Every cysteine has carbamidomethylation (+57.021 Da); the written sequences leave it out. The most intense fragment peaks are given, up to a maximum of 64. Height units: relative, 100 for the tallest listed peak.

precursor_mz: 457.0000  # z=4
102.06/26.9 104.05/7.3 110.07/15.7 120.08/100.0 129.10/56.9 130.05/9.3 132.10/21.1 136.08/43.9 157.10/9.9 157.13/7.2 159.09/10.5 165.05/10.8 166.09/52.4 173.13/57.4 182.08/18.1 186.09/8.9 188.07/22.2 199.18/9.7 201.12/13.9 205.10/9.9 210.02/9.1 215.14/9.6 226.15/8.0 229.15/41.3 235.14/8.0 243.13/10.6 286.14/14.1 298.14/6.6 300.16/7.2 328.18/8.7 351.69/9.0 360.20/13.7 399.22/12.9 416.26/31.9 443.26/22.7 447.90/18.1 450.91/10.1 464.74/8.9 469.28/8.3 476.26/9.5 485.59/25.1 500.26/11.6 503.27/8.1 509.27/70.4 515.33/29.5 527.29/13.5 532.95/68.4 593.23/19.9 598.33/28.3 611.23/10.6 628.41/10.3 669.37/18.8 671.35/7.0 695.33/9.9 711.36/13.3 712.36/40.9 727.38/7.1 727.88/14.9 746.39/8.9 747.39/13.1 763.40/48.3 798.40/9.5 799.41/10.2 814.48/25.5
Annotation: 102.06 Imm-E, 132.10 y1, 186.09 b2, 229.15 y2, 447.90 b12 3+, 464.74 b8 2+, 485.59 b13 3+, 500.26 b9 2+, 509.27 b14 3+, 532.95 b15 3+, 727.88 b13 2+, 763.40 b14 2+
Leading candidate: ANKKDLEEAEGRLAAPL (99%)
Mods: none
Calculated monoisotopic mass: 1823.9741 Da
Error: -1.8 ppm
Matched intensity: 28%
Bonds covered: 8 of 16
From protein: Delta-1-pyrroline-5-carboxylate synthase (ALDH18A1, P54886)
Species: Homo sapiens
Order taken from the database: A1-N2, K3-E8, E10-R12

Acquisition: The sample comes from Homo sapiens. Recorded for this sample: material: prefrontal cortex, sarkosyl-insoluble filament extract; clinical group: FTLD-TDP type C; extract: sarkosyl-insoluble, chymotrypsin digest; fraction: 1. enzyme=chymotrypsin. Measured on Q Exactive Plus (HCD).